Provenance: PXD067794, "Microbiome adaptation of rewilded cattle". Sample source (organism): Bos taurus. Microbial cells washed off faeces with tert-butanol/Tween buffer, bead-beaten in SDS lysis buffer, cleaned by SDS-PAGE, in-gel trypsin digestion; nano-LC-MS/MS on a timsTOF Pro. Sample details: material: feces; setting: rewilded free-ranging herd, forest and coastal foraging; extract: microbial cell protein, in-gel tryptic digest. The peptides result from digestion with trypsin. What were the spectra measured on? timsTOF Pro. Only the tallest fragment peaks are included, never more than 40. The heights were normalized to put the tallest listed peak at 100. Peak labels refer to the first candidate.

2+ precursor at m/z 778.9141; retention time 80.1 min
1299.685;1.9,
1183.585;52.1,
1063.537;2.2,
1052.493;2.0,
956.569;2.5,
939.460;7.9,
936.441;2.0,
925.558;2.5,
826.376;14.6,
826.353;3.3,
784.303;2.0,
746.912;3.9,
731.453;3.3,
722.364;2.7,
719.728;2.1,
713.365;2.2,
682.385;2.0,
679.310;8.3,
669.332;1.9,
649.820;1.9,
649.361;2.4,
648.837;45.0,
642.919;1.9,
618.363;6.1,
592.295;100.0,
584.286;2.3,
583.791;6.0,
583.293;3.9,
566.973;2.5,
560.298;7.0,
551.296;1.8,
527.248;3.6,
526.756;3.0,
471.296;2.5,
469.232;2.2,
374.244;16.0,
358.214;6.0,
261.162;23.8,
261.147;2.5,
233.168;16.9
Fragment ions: y2 261.147; y5 679.310; y6 826.376; y7 939.460; y9 1183.585; y9^2 592.295; b2 261.162; b3 374.244; b4 471.296; b5 618.363; b6 731.453; b10^2 648.837; b11^2 713.365; y9-64^2 560.298; y9-18^2 583.293; y9-17^2 583.791; a2 233.168; prec-64^2 746.912; internal LPF 358.214
Best candidate: FLLPFIFRDM[Oxidation]EL [99%]
Formula: C76H113N15O18S; Bonds covered: 8 of 11; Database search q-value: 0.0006; Protein: Anion exchange protein (SLC4A1, Q9XSW5); Organism: Bos taurus; Termini: one end was not made by the enzyme; Order not shown by the fragments: F1-L2, R8-M10